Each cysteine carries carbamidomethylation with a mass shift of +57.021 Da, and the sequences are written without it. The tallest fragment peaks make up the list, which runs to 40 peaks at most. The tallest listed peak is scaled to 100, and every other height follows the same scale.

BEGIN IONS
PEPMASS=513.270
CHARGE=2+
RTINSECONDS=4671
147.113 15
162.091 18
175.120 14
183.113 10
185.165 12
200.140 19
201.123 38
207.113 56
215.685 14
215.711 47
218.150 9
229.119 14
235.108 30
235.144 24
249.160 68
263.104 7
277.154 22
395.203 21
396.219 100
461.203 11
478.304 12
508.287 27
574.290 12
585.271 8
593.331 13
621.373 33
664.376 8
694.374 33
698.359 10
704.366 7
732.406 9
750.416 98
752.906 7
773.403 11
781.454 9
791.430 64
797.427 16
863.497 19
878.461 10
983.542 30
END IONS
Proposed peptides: {"FSPTDFLAK": "99%"}
Mods: none | Chemical formula: C49H72N10O14 | Calculated mass: 1024.5229 Da | Explained intensity: 43% | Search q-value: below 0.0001 | Organism: Bos taurus | Neutral mass: 1024.525 Da
Interpreted peaks: 147.11 -> y1, 200.14 -> y2-H2O, 201.12 -> y2-NH3, 207.11 -> a2, 218.15 -> y2, 235.11 -> b2, 396.22 -> y7++, 461.20 -> internal PTDF, 478.30 -> y4, 574.29 -> internal PTDFL, 593.33 -> y5, 694.37 -> y6, 791.43 -> y7, 878.46 -> y8
Likely interfering peptide: YLELLGYR [z=2] - 175.12 -> y1, 277.15 -> b2, 395.20 -> y3, 508.29 -> y4, 621.37 -> y5, 750.42 -> y6, 863.50 -> y7

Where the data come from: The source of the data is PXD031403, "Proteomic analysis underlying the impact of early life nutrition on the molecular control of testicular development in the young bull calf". Sample organism: Bos taurus. Experimental condition: material: testes parenchyma. Proteins were cut into peptides with trypsin. Instrument: Q Exactive (fragmentation by HCD).